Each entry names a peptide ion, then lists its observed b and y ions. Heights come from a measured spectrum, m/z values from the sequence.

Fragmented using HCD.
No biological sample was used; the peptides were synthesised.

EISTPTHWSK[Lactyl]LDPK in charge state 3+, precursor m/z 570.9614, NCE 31
147.113 31 y1
243.134 13 b2
244.166 100 y2
359.193 3 y3
541.785 6 y8^2+
592.309 2 y9^2+
620.304 1 b10^2+
640.835 14 y10^2+
672.393 1 y5
734.875 4 y12^2+
759.425 11 y6
766.373 1 b7
791.417 1 y13^2+
945.504 6 y7
1082.563 3 y8
1183.611 1 y9
1280.663 1 y10

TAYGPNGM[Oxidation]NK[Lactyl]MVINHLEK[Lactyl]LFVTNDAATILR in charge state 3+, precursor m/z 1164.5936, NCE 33
173.092 15 b2
175.119 23 y1
288.203 8 y2
336.155 4 b3
393.177 5 b4
401.287 6 y3
502.335 8 y4
573.372 7 y5
644.409 52 y6
661.294 3 b7
759.436 12 y7
873.479 29 y8
888.499 2 y15^2+
957.028 6 y16^2+
974.527 89 y9
1014.050 7 y17^2+
1070.592 4 y18^2+
1073.595 65 y10
1120.126 7 y19^2+
1136.559 2 b19^2+
1185.646 9 y20^2+
1220.663 100 y11
1285.704 5 y21^2+
1333.747 49 y12
1342.726 11 y22^2+
1444.754 5 y24^2+
1533.864 24 y13
1578.813 4 y27^2+
1602.789 2 b28^2+
1662.906 29 y14
1775.990 11 y15
1913.049 4 y16

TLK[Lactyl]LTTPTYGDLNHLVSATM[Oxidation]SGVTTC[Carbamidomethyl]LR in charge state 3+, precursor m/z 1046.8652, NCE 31
175.119 42 y1
215.139 27 b2
288.203 6 y2
325.668 4 y5^2+
403.713 10 y7^2+
414.247 1 b7^2+
415.255 100 b3
520.747 1 y9^2+
528.339 20 b4
549.281 6 y4
629.387 9 b5
632.327 4 b11^2+
730.435 4 b6
814.420 9 b14^2+
824.911 5 y15^2+
881.932 8 y16^2+
920.496 1 b16^2+
938.474 5 y17^2+
999.531 4 b18^2+
1106.030 20 y20^2+
1212.571 2 y11
1426.196 7 b26^2+

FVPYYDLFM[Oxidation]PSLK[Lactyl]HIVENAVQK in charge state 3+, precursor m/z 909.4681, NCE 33
147.113 37 y1
247.144 21 b2
275.171 45 y2
344.197 10 b3
374.240 18 y3
559.320 23 y5
675.891 13 y11^2+
688.362 33 y6
767.933 100 y13^2+
787.431 63 y7
841.451 36 y14^2+
900.515 28 y8
914.985 31 y15^2+
1029.040 29 y17^2+
1037.574 48 y9
1110.572 53 y18^2+
1192.104 30 y19^2+
1237.690 23 y10
1240.630 16 y20^2+
1350.774 19 y11
1534.859 78 y13
1681.894 16 y14

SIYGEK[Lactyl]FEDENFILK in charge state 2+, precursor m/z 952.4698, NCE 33
147.113 49 y1
201.123 83 b2
260.197 71 y2
364.187 13 b3
373.281 36 y3
421.208 15 b4
520.349 38 y4
550.251 47 b5
634.392 25 y5
677.848 6 y10^2+
750.367 5 b6
763.435 30 y6
878.462 40 y7
1007.504 70 y8
1154.573 100 y9
1354.689 36 y10
1483.731 10 y11
1540.753 39 y12
1703.816 10 y13

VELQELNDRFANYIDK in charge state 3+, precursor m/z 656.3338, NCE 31
147.113 29 y1
229.118 100 b2
262.140 44 y2
269.647 1 y4^2+
342.202 25 b3
375.224 14 y3
435.721 1 y7^2+
470.261 1 b4
513.772 2 y8^2+
538.287 7 y4
571.285 3 y9^2+
599.304 1 b5
622.817 1 b10^2+
628.307 8 y10^2+
652.330 6 y5
658.336 1 b11^2+
684.849 20 y11^2+
712.388 1 b6
715.357 1 b12^2+
723.367 2 y6
749.370 40 y12^2+
796.889 3 b13^2+
813.400 36 y13^2+
826.430 1 b7
853.431 2 b14^2+
869.942 73 y14^2+
870.436 69 y7
910.944 1 b15^2+
934.463 30 y15^2+
941.457 1 b8
1026.537 4 y8
1141.564 1 y9
1255.607 4 y10
1315.664 1 b11
1368.691 2 y11
1497.733 2 y12
1592.770 3 b13
1625.792 1 y13

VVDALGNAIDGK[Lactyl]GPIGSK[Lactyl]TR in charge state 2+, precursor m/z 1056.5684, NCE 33
175.119 68 y1
199.144 13 b2
314.171 43 b3
385.208 34 b4
620.336 66 y5
740.394 19 b8
830.473 23 y7
887.495 100 y8
1144.632 83 y10
1259.659 67 y11
1372.743 49 y12
1443.780 33 y13
1557.823 18 y14
1614.845 48 y15

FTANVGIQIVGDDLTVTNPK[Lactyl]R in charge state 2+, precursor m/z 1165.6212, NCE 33
175.119 18 y1
249.123 16 b2
320.160 3 b3
375.235 2 y2
434.203 14 b4
472.288 34 y3
533.272 14 b5
586.331 14 y4
590.293 6 b6
687.378 24 y5
703.377 6 b7
786.447 17 y6
831.436 6 b8
887.495 16 y7
944.520 5 b9
1000.579 34 y8
1115.605 25 y9
1230.632 14 y10
1287.654 100 y11
1386.722 83 y12
1499.806 35 y13
1627.865 39 y14
1740.949 10 y15
1797.970 44 y16

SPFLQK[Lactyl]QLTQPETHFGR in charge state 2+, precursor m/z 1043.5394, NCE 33
175.119 10 y1
185.092 20 b2
232.140 14 y2
332.160 58 b3
379.209 14 y3
445.245 21 b4
516.268 19 y4
573.303 20 b5
617.315 21 y5
746.358 4 y6
757.392 3 y12^2+
773.419 11 b6
843.411 100 y7
877.963 2 y14^2+
901.478 7 b7
971.469 22 y8
1000.023 2 y16^2+
1014.562 5 b8
1072.517 56 y9
1115.609 2 b9
1185.601 44 y10
1243.668 2 b10
1313.660 47 y11
1513.776 33 y12
1641.834 19 y13
1754.918 6 y14
1901.987 3 y15

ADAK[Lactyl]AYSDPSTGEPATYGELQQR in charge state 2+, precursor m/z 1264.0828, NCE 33
175.119 11 y1
258.108 9 b3
431.236 4 y3
458.225 26 b4
529.262 15 b5
544.320 10 y4
673.363 4 y5
692.325 7 b6
730.384 14 y6
817.394 7 y15^2+
893.448 13 y7
994.495 12 y8
1065.532 5 y9
1162.585 81 y10
1291.628 7 y11
1348.649 28 y12
1449.697 10 y13
1536.729 4 y14
1633.782 100 y15
1748.809 9 y16
1835.841 12 y17
1998.904 6 y18

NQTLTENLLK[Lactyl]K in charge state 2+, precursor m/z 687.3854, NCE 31
147.113 46 y1
243.109 100 b2
344.156 29 b3
347.229 65 y2
460.313 21 y3
558.288 14 b5
573.397 8 y4
630.364 3 y10^2+
801.374 5 b7
816.483 22 y6
917.530 64 y7
1030.614 36 y8
1131.662 75 y9
1259.721 4 y10

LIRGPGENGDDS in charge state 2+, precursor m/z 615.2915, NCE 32
106.050 56 y1
221.077 89 y2
227.175 31 b2
336.104 7 y3
362.211 4 b7^2+
383.277 62 b3
393.125 8 y4
419.233 19 b8^2+
440.298 30 b4
447.743 24 b9^2+
505.257 30 b10^2+
507.168 8 y5
537.351 6 b5
594.372 36 b6
636.211 1 y6
693.232 1 y7
723.415 100 b7
790.285 7 y8
837.458 59 b8
847.306 8 y9
894.479 36 b9
1003.408 60 y10
1009.506 65 b10
1116.492 6 y11
1124.533 25 b11

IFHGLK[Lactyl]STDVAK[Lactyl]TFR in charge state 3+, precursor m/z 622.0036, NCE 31
175.119 17 y1
261.160 3 b2
312.179 7 y4^2+
322.187 16 y2
347.698 11 y5^2+
384.724 8 b6^2+
397.232 6 y6^2+
398.219 11 b3
423.235 42 y3
428.240 5 b7^2+
454.745 1 y7^2+
455.240 12 b4
478.764 1 b8^2+
536.277 18 b9^2+
548.785 1 y9^2+
568.324 15 b5
585.811 1 b10^2+
621.330 20 b11^2+
623.351 58 y4
648.843 1 y10^2+
694.388 100 y5
705.385 1 y11^2+
768.440 29 b6
793.457 31 y6
802.426 1 y13^2+
845.446 1 b14^2+
855.472 6 b7
908.484 30 y7
956.520 2 b8
1009.531 8 y8
1071.547 26 b9
1096.563 9 y9
1170.615 4 b10
1241.652 4 b11
1296.679 1 y10
1409.763 1 y11
1466.785 1 y12